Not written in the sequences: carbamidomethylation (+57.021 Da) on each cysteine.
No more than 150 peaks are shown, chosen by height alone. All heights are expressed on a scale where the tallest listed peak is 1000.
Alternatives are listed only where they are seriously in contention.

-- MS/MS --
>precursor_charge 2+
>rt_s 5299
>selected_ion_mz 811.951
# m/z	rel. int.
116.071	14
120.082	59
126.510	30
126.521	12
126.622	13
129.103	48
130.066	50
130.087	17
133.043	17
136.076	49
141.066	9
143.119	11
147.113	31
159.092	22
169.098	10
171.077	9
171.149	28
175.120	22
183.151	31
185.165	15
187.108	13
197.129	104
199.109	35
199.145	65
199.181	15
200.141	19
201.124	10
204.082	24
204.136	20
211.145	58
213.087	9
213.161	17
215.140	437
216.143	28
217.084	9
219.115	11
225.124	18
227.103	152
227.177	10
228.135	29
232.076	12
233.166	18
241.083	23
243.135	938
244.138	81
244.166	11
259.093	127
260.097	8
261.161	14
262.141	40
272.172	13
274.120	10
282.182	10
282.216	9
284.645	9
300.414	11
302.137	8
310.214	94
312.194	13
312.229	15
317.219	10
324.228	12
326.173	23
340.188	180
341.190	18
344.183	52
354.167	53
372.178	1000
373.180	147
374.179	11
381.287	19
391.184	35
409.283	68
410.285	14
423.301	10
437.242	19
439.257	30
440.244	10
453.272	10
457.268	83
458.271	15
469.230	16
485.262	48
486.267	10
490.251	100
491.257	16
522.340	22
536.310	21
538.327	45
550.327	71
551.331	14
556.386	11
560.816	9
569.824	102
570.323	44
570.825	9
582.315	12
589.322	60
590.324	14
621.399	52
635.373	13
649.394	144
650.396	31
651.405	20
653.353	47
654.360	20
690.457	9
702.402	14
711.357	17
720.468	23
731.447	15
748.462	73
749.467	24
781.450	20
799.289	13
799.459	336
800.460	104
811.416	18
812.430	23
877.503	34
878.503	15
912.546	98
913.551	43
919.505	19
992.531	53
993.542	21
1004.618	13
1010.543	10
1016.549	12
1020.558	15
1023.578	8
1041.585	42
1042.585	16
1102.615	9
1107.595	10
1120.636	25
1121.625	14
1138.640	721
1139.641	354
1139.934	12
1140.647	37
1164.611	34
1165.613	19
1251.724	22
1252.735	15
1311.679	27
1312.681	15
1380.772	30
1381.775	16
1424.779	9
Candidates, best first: unknown
Measured neutral mass: 1621.887 Da

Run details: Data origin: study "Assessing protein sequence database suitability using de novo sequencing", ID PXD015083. The study evaluates automated de novo peptide sequencing as a way to judge whether tandem mass spectra contain peptide spectra and whether a protein sequence database suits a sample from unsequenced species or mixed communities. Various samples were analysed, including human cells, nematodes, insects, cave bear bone, fish hydrogel and glacial silt; this run is the ampullae of Lorenzini hydrogel from a little skate. Sample details: organism: Leucoraja erinacea (little skate); material: ampullae of Lorenzini hydrogel; extract: tryptic digest, MCX solid phase extraction. Enzyme used for proteolysis: trypsin. Tandem mass spectra were obtained by HCD.